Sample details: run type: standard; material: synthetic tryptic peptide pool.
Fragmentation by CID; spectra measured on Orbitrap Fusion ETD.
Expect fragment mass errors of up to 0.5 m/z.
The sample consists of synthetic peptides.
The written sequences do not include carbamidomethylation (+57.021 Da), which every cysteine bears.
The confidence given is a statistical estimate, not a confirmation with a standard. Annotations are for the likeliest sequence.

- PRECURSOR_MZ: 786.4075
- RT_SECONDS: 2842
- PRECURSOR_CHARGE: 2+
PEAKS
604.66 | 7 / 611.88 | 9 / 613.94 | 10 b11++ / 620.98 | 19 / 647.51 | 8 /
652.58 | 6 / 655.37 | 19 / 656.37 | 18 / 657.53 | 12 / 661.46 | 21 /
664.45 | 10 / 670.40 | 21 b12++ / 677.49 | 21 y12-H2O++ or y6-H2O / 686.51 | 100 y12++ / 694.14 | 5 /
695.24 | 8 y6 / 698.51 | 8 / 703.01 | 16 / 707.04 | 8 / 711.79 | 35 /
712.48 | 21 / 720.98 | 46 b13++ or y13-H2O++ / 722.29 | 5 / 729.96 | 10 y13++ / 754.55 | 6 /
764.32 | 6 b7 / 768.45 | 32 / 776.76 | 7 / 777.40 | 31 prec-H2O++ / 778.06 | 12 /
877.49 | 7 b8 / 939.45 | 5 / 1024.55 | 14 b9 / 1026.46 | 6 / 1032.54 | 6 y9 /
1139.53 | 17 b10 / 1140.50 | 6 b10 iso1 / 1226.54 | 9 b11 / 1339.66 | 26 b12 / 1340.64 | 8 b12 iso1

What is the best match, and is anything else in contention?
{"LSPNQSHLFDSLTL": "confident, 99%"}

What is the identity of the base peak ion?
The peak at m/z 686.51 comes from y12++, that is, the last 12 residues (PNQSHLFDSLTL), charge 2+.

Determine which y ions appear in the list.
y6, y9, y12 and y13.

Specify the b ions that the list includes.
b7, b8, b9, b10, b11 and b12.

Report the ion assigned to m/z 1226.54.
m/z: 1226.54 | Ion: b11 | Description: the first 11 residues (LSPNQSHLFDS), charge 1+